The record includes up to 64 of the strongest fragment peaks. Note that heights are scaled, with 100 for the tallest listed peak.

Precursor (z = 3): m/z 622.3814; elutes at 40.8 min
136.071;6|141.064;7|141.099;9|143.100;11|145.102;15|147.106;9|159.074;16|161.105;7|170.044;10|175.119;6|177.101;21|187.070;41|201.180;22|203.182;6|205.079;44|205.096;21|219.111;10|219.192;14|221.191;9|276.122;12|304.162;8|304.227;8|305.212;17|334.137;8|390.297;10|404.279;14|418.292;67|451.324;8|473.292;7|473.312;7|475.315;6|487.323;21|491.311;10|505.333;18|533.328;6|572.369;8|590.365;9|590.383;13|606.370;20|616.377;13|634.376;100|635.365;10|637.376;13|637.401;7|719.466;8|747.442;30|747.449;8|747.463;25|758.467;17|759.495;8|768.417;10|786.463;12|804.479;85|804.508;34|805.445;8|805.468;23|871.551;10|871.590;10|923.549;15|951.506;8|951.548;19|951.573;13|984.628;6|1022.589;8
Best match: [+304.2054]-VSVPALLIMGEK[+304.2054]
How sure: 0.90
Modified residues: an iTRAQ 8-plex tag on the N-terminus and an iTRAQ 8-plex tag on K12; Chemical formula: C71[13C]14H149N19[15N]2O22S; Precursor mass error: -5.0 ppm; Bond coverage: 8 of 11; Measured neutral mass: 1864.122 Da; Stretches of unproven order: P4-A5, G10-K12
What each peak is:
- 758.47: b5
- 305.21: whole tag
- 404.28: b1
- 590.38: b3
- 637.38: y3
- 616.38: p-H2O+++
- 491.31: b2
- 871.55: b6
- 768.42: y4
- 572.37: b3-H2O
- 984.63: b7

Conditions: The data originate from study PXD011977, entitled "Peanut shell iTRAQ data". Species: Arachis hypogaea. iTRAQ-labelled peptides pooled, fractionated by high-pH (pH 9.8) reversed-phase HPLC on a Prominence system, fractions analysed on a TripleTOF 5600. Proteins were cut into peptides with trypsin. Note that the instrument was TripleTOF 5600.